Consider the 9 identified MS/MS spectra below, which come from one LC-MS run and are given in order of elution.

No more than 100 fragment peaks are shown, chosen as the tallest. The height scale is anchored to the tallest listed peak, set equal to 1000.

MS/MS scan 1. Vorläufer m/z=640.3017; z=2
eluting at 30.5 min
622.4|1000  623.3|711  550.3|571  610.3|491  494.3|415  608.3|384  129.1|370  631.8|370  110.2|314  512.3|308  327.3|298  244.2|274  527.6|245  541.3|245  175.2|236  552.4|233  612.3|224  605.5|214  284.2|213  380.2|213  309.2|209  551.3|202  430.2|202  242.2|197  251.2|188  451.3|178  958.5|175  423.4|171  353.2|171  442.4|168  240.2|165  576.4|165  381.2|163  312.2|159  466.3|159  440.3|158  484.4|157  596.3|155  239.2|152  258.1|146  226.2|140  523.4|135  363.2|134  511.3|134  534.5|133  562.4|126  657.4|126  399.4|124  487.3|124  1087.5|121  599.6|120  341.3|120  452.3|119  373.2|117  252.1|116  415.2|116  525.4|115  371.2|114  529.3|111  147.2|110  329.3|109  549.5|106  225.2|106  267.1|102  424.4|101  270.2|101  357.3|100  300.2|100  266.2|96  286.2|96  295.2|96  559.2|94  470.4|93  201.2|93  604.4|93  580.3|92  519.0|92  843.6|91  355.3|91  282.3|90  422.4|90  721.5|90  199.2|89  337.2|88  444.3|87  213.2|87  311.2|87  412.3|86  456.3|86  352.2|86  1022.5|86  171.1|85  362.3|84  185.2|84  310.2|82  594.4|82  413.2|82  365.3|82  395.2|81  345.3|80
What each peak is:
| m/z | ion |
|---|---|
| 175.2 | y1 +R |
| 721.5 | y7 |
| 1022.5 | y10 +DAD |
| 258.1 | b2 +KE |
| 373.2 | b3 +D |
| 444.3 | b4 +A |
| 559.2 | b5 +D |
| 958.5 | b10 |
| 240.2 | b2-H2O |
| 541.3 | b5-H2O |
| 612.3 | b6-H2O |
| 1087.5 | b11-H2O |
| 345.3 | a3 |
Assignment: KEDADAVASAM(+15.99)R
Probability: 90%
Modifications: oxidation on M11
Molecular formula: C50H86N16O21S
Monoisotopic mass: 1278.5874 Da
Intensity explained: 11%
Bonds covered: 6 of 11
Precursor neutral mass: 1278.589 Da

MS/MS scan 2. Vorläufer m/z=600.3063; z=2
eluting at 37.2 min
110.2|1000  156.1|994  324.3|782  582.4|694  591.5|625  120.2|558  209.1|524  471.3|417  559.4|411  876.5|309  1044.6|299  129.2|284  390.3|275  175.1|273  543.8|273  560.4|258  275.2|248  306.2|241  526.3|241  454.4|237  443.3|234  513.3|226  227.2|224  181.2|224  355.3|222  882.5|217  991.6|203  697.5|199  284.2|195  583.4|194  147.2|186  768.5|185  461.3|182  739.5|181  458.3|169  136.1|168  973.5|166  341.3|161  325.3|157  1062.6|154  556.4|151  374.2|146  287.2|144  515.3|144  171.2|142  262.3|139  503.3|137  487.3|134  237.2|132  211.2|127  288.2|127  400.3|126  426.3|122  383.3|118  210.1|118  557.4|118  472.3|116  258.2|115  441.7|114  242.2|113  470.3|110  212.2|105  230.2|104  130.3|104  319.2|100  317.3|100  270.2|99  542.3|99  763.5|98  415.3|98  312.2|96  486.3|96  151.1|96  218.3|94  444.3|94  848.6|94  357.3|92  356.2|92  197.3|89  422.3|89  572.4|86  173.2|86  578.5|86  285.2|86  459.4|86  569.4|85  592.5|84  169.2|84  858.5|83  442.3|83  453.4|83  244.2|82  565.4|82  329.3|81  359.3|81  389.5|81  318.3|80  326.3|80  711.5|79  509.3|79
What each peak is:
| m/z | ion |
|---|---|
| 156.1 | y1 +H |
| 227.2 | y2 +A |
| 324.3 | y3 +P |
| 461.3 | y4 +H |
| 697.5 | y6 +VH |
| 768.5 | y7 +A |
| 882.5 | y8 +N |
| 543.8 | y10++ +GF |
| 171.2 | b2 +LG |
| 503.3 | b5 +FNA |
| 739.5 | b7 +VH |
| 876.5 | b8 +H |
| 973.5 | b9 +P |
| 1044.6 | b10 +A |
| 209.1 | y2-H2O |
| 306.2 | y3-H2O |
| 415.3 | b4-NH3 |
| 858.5 | b8-H2O |
| 711.5 | a7 |
| 591.5 | precursor-H2O++ |
| 110.2 | immonium H |
| 120.2 | immonium F |
Assignment: LGFNAVHHPAH
Probability: 98%
Modifications: none
Molecular formula: C55H78N18O13
Monoisotopic mass: 1198.5996 Da
Intensity explained: 40%
Bonds covered: 9 of 10
Precursor neutral mass: 1198.598 Da

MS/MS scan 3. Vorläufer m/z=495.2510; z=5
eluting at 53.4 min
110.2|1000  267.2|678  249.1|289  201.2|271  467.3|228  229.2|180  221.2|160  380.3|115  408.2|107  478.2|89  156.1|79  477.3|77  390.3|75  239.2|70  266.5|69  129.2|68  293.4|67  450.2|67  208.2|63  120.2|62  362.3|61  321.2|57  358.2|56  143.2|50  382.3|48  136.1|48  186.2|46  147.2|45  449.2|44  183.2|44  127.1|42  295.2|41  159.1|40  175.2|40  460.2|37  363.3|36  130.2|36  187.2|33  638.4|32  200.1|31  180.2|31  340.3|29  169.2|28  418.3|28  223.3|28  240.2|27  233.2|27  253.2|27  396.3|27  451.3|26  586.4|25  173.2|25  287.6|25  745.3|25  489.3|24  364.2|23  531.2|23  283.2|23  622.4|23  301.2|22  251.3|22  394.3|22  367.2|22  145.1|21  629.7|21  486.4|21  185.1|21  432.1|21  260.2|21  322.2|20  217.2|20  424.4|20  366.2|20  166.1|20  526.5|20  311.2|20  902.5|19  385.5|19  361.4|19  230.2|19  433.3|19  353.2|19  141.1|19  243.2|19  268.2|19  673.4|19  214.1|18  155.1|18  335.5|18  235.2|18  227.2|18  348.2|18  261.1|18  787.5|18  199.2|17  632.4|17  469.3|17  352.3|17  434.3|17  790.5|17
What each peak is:
| m/z | ion |
|---|---|
| 175.2 | y1 +R |
| 418.3 | y3 +KD |
| 531.2 | y4 +I |
| 201.2 | b4++ |
| 586.4 | b6 +AN |
| 145.1 | a2 |
| 110.2 | immonium H |
| 120.2 | immonium F |
| 136.1 | immonium Y |
Assignment: GDIDANAFQHKPYLDQQIKDR
Probability: 95%
Modifications: none
Molecular formula: C108H166N32O35
Monoisotopic mass: 2471.2193 Da
Intensity explained: 25%
Bonds covered: 5 of 20
Precursor neutral mass: 2471.219 Da

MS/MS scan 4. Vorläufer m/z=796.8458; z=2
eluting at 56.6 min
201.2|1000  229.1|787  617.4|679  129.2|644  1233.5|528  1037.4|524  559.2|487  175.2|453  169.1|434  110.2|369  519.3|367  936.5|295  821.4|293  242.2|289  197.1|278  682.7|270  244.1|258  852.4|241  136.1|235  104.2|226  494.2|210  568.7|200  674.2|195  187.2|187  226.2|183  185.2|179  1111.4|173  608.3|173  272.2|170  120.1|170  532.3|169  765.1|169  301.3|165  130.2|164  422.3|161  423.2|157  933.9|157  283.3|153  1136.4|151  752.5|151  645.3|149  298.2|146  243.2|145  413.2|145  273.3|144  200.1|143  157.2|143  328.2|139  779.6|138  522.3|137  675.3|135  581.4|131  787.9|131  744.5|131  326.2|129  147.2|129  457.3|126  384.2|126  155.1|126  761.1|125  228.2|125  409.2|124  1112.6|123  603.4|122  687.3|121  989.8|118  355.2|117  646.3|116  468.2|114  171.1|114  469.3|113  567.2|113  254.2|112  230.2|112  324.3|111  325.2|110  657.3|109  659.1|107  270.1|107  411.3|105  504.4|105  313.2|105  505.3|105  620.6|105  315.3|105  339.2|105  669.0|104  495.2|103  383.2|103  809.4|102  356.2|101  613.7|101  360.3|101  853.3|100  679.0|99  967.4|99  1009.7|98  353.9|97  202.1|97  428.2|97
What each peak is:
| m/z | ion |
|---|---|
| 175.2 | y1 +R |
| 422.3 | y3 +C(+57.02)S |
| 559.2 | y4 +H |
| 674.2 | y5 +D |
| 821.4 | y6 +F |
| 411.3 | y6++ |
| 936.5 | y7 +D |
| 1037.4 | y8 +T |
| 519.3 | y8++ |
| 1136.4 | y9 +V |
| 1233.5 | y10 +P |
| 617.4 | y10++ |
| 229.1 | b2 +DI |
| 360.3 | b3 +M |
| 457.3 | b4 +P |
| 657.3 | b6 +VT |
| 157.2 | y1-H2O |
| 244.1 | y2-H2O |
| 201.2 | a2 |
| 787.9 | precursor-H2O++ |
| 104.2 | immonium M |
| 110.2 | immonium H |
| 120.1 | immonium F |
Assignment: DIMPVTDFDHC(+57.02)SR
Probability: 99%
Modifications: carbamidomethylation on C11
Molecular formula: C66H101N19O23S2
Monoisotopic mass: 1591.6759 Da
Intensity explained: 40%
Bonds covered: 10 of 12
Precursor neutral mass: 1591.677 Da

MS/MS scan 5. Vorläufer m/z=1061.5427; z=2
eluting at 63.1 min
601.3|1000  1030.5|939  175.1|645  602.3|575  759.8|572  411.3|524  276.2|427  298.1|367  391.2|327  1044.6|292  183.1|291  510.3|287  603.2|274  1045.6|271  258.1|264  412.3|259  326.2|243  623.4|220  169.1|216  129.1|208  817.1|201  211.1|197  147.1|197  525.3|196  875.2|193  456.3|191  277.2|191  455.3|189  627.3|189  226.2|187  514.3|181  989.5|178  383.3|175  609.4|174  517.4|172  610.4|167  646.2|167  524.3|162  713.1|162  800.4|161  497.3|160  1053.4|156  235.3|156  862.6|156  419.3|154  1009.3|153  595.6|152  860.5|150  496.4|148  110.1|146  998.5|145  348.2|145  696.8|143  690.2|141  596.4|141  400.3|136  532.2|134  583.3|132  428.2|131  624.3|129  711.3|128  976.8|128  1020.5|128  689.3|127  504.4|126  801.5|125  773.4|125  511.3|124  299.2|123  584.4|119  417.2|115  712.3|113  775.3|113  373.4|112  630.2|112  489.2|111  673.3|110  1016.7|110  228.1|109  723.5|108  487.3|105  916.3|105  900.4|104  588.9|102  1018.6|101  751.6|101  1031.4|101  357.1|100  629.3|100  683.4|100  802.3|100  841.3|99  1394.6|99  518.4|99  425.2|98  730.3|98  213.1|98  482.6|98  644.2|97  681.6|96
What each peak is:
| m/z | ion |
|---|---|
| 147.1 | y1 +K |
| 276.2 | y2 +E |
| 391.2 | y3 +D |
| 504.4 | y4 +L |
| 601.3 | y5 +P |
| 1020.5 | y8 +QYQ |
| 211.1 | b2 +LP |
| 411.3 | b4 +AE |
| 524.3 | b5 +L |
| 623.4 | b6 +V |
| 129.1 | y1-H2O |
| 258.1 | y2-H2O |
| 583.3 | y5-H2O |
| 183.1 | a2 |
| 383.3 | a4 |
| 496.4 | a5 |
| 110.1 | immonium H |
Assignment: LPAELVVHENQYQPLDEK
Probability: 99%
Modifications: none
Molecular formula: C95H148N24O31
Monoisotopic mass: 2121.0742 Da
Intensity explained: 24%
Bonds covered: 10 of 17
Precursor neutral mass: 2121.071 Da

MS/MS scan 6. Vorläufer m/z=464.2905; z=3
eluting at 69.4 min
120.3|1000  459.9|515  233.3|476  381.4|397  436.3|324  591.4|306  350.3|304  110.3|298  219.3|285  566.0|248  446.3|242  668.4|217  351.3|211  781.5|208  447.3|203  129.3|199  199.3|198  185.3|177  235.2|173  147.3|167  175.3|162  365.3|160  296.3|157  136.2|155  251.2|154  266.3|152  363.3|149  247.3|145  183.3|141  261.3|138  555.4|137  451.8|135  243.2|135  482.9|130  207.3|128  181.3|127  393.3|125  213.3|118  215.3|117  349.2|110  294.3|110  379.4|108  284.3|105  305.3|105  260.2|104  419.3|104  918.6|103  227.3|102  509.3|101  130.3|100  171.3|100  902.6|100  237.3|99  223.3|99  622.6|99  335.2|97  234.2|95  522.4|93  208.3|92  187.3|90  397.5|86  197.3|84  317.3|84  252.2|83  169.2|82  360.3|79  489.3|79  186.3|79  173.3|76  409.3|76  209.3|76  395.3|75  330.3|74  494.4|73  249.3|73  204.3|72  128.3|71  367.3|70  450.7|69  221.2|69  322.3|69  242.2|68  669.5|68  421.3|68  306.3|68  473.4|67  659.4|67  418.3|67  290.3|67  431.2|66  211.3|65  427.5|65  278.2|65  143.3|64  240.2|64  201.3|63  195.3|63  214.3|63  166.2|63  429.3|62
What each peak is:
| m/z | ion |
|---|---|
| 147.3 | y1 +K |
| 260.2 | y2 +I |
| 397.5 | y3 +H |
| 555.4 | y5 +GT |
| 278.2 | y5++ |
| 668.4 | y6 +L |
| 781.5 | y7 +L |
| 918.6 | y8 +H |
| 459.9 | y8++ |
| 509.3 | y9++ +V |
| 566.0 | y10++ +I |
| 622.6 | y11++ +I |
| 261.3 | b2 +FI |
| 473.4 | b4 +IV |
| 242.2 | y2-H2O |
| 233.3 | a2 |
| 243.2 | y2-NH3 or b2-H2O |
| 110.3 | immonium H |
| 120.3 | immonium F |
| 669.5 | y6 isotope |
Assignment: FIIVHLLGTHIK
Probability: 99%
Modifications: none
Molecular formula: C68H111N17O14
Monoisotopic mass: 1389.8496 Da
Intensity explained: 31%
Bonds covered: 10 of 11
Precursor neutral mass: 1389.850 Da

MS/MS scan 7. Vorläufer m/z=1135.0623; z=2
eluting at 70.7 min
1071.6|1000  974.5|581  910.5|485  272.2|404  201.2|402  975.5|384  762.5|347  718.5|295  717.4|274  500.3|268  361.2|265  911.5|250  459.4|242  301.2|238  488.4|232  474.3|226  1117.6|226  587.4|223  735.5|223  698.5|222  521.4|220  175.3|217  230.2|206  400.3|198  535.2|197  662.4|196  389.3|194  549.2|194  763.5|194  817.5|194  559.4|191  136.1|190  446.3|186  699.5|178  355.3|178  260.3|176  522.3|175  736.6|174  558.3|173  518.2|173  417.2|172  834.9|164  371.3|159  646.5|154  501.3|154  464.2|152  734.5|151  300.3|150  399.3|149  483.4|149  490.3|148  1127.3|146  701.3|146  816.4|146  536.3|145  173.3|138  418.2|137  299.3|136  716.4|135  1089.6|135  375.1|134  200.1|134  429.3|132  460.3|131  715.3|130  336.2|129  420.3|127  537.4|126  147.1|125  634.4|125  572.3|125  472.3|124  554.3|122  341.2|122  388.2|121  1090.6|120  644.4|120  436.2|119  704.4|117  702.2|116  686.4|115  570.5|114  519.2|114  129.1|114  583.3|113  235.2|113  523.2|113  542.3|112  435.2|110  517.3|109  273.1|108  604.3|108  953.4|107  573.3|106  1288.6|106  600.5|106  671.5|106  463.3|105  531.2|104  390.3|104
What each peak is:
| m/z | ion |
|---|---|
| 147.1 | y1 +K |
| 260.3 | y2 +I |
| 388.2 | y3 +Q |
| 459.4 | y4 +A |
| 558.3 | y5 +V |
| 762.5 | y7 +GM(+15.99) |
| 974.5 | y9 +PD |
| 1089.6 | y10 +D |
| 1288.6 | y12 +AQ |
| 201.2 | b2 +SL |
| 272.2 | b3 +A |
| 435.2 | b4 +Y |
| 536.3 | b5 +T |
| 735.5 | b7 +QA |
| 129.1 | y1-H2O |
| 371.3 | y3-NH3 |
| 417.2 | b4-H2O |
| 518.2 | b5-H2O |
| 717.4 | b7-H2O |
| 816.4 | b8-H2O |
| 817.5 | b8-NH3 |
| 173.3 | a2 |
| 718.5 | y13++ or b7-NH3 |
| 136.1 | immonium Y |
| 763.5 | y7 isotope |
| 975.5 | y9 isotope |
Assignment: SLAYTQAVFAQDPDGM(+15.99)VAQIK
Probability: 99%
Modifications: oxidation on M16
Molecular formula: C100H157N25O33S
Monoisotopic mass: 2268.1096 Da
Intensity explained: 31%
Bonds covered: 14 of 20
Species: Salmonella phage
Precursor neutral mass: 2268.110 Da

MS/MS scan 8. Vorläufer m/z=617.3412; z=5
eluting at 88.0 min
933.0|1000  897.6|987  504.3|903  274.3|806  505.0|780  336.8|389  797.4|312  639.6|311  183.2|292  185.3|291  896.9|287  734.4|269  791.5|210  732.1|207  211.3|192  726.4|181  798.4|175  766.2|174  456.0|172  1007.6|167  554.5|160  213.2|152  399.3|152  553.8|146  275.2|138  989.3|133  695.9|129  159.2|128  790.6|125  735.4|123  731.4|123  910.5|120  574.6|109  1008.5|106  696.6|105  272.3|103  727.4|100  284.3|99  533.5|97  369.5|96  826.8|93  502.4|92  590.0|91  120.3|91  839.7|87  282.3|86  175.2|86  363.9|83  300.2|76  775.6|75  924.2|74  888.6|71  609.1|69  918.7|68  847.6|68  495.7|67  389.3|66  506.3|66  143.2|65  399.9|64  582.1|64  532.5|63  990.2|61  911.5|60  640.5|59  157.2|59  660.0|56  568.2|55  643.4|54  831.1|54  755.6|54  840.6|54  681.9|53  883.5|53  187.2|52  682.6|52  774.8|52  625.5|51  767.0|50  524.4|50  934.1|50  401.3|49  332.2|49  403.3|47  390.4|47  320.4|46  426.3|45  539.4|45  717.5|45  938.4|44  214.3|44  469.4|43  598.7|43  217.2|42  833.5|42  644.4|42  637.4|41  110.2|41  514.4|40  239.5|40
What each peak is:
| m/z | ion |
|---|---|
| 175.2 | y1 +R |
| 274.3 | y2 +V |
| 389.3 | y3 +D |
| 502.4 | y4 +L |
| 726.4 | y6 +SH |
| 363.9 | y6++ |
| 797.4 | y7 +A |
| 399.3 | y7++ |
| 910.5 | y8 +L |
| 456.0 | y8++ |
| 1007.6 | y9 +P |
| 504.3 | y9++ |
| 213.2 | b2 +VL |
| 284.3 | b3 +A |
| 539.4 | b6 +LAA |
| 695.9 | b13++ |
| 731.4 | b14++ +A |
| 839.7 | b16++ +SE |
| 933.0 | b18++ +DA |
| 157.2 | y1-H2O |
| 766.2 | b15-H2O++ |
| 185.3 | a2 |
| 639.6 | b12++ or y5 |
| 110.2 | immonium H |
| 727.4 | y6 isotope |
| 798.4 | y7 isotope |
| 911.5 | y8 isotope |
| 1008.5 | y9 isotope |
Assignment: VLALAALHHHVDLASEDALVPLASHLDVR
Probability: 99%
Modifications: none
Molecular formula: C138H224N40O40
Monoisotopic mass: 3081.6724 Da
Intensity explained: 43%
Bonds covered: 15 of 28
Precursor neutral mass: 3081.670 Da

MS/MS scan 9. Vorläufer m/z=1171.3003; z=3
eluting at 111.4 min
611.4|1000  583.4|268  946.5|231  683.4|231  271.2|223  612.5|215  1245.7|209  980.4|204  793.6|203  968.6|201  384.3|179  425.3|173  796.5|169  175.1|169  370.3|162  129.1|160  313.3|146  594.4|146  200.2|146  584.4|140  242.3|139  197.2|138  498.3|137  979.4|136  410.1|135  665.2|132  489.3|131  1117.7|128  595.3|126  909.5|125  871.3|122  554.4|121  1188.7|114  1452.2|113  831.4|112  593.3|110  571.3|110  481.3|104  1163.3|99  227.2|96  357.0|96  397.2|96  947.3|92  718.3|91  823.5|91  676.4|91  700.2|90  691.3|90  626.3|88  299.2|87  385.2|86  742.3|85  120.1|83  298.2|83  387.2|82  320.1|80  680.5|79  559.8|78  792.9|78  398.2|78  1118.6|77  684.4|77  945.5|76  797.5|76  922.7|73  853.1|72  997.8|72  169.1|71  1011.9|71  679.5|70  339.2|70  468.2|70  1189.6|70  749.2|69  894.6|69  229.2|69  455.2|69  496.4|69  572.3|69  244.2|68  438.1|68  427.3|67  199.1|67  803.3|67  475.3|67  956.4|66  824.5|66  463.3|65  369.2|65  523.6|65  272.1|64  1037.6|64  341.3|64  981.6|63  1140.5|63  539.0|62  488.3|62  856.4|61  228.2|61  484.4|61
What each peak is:
| m/z | ion |
|---|---|
| 175.1 | y1 +R |
| 489.3 | y4 +SNL |
| 626.3 | y5 +H |
| 683.4 | y6 +G |
| 796.5 | y7 +L |
| 909.5 | y8 +L |
| 1117.7 | y10 +HA |
| 1188.7 | y11 +A |
| 792.9 | y15++ |
| 922.7 | y18++ +GTT |
| 979.4 | y19++ +I |
| 299.2 | b3 +KVA |
| 370.3 | b4 +A |
| 498.3 | b5 +Q |
| 611.4 | b6 +I |
| 384.3 | y3-H2O |
| 481.3 | b5-NH3 |
| 593.3 | b6-H2O |
| 594.4 | b6-NH3 |
| 200.2 | a2 |
| 271.2 | a3 or y2-NH3 |
| 120.1 | immonium F |
| 612.5 | b6 isotope |
| 684.4 | y6 isotope |
| 797.5 | y7 isotope |
| 1118.6 | y10 isotope |
| 1189.6 | y11 isotope |
Assignment: KVAAQIPNGSTLFIDIGTTPEAVAHALLGHSNLR
Probability: 99%
Modifications: none
Molecular formula: C156H255N45O47
Monoisotopic mass: 3510.8947 Da
Intensity explained: 38%
Bonds covered: 15 of 33
Precursor neutral mass: 3510.879 Da

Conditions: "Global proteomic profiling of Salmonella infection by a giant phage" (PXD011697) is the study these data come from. Sample source (organism): Salmonella phage SPN3US. Recorded for this sample: material: cells; medium: M9CA medium with glucose. Protease used: trypsin. Instrument | Orbitrap Fusion Lumos. Fragments were measured at unit resolution, so match them within 0.5 m/z.